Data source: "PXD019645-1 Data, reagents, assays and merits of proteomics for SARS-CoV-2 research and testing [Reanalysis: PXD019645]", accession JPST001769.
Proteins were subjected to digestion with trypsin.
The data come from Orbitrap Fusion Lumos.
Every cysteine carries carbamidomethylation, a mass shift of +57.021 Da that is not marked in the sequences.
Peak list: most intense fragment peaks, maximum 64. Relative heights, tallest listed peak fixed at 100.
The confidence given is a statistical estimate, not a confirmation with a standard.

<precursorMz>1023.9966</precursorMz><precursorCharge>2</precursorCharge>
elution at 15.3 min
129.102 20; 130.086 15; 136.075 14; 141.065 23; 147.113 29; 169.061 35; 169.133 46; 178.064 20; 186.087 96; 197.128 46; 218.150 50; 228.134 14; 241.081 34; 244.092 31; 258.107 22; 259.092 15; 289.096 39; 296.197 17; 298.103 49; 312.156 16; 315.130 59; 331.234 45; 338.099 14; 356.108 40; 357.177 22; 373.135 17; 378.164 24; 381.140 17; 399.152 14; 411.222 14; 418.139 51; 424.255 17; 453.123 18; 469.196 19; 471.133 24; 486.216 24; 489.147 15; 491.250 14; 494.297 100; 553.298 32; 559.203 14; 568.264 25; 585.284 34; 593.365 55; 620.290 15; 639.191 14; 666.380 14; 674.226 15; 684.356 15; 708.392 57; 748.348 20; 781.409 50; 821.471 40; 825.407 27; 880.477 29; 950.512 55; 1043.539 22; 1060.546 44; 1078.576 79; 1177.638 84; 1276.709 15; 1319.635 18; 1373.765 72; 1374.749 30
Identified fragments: y1-H2O (129.102) | y1-NH3 (130.086) | immonium Y (136.075) | y1 (147.113) | b2-NH3 (169.061) | int PV-CO (169.133) | b2 (186.087) | int PV (197.128) | y2 (218.150) | int VQ (228.134) | int EE-H2O (241.081) | int NE (244.092) | int QE (258.107) | int EE (259.092) | int PVV (296.197) | b3-NH3 (298.103) | int DPV (312.156) | b3 (315.130) | y3 (331.234) | int VQE (357.177) | int NEE (373.135) | int DVY (378.164) | int DPVV (411.222) | int PVVQ (424.255) | int QEID (486.216) | int EEDD (489.147) | int IDVY (491.250) | y4 (494.297) | int PVVQE (553.298) | b5 (559.203) | y5 (593.365) | int PVVQEI (666.380) | b6 (674.226) | y6 (708.392) | y7 (821.471) | y8 (950.512) | y9 (1078.576) | y10 (1177.638) | y11 (1276.709) | y12 (1373.765)
Putative peptide: ANEEDDPVVQEIDVYLAK (99%)
Modified residues: none; Chemical formula: C89H139N21O34; Monoisotopic mass: 2045.9793 Da; Mass error: -0.3 ppm; Cleavages seen: 15 of 17; Observed mass: 2045.979 Da; Order taken from the database: A1-N2, E4-D5